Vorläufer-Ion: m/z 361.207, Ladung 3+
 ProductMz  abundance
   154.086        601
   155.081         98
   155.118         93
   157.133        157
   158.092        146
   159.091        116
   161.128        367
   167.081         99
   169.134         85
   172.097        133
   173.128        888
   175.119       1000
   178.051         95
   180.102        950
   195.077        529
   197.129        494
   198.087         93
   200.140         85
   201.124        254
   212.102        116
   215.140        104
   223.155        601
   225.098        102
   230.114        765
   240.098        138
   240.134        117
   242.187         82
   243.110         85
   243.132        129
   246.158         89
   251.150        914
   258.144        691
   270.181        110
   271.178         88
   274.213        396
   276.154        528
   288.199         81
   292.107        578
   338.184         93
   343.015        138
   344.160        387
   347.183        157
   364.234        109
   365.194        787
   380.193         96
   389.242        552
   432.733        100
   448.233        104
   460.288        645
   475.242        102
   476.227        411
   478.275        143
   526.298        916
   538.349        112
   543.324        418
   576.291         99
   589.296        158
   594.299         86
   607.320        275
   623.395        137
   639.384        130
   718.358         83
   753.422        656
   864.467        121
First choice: VTQNIHIEK [0.99]
Modified residues: none; Backbone bonds with an ion: 6 of 8; Neutral mass: 1080.599 Da
What each peak is: a2 = 173.13; b2 = 201.12; y2-H2O = 258.14; y2 = 276.15; b6-H2O++ = 338.18; b6++ = 347.18; int IHI = 364.23; int NIH = 365.19; int HIE = 380.19; y3 = 389.24; y7-NH3++ = 432.73; int NIHI = 478.28; y4 = 526.30; y5 = 639.38; y6 = 753.42; y7-NH3 = 864.47

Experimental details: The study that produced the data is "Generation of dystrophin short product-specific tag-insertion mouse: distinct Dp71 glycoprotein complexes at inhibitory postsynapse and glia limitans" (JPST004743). Origin (species): Mus musculus. Protease used: trypsin. Mass spectrometer: Q Exactive. Fragmentation method: HCD.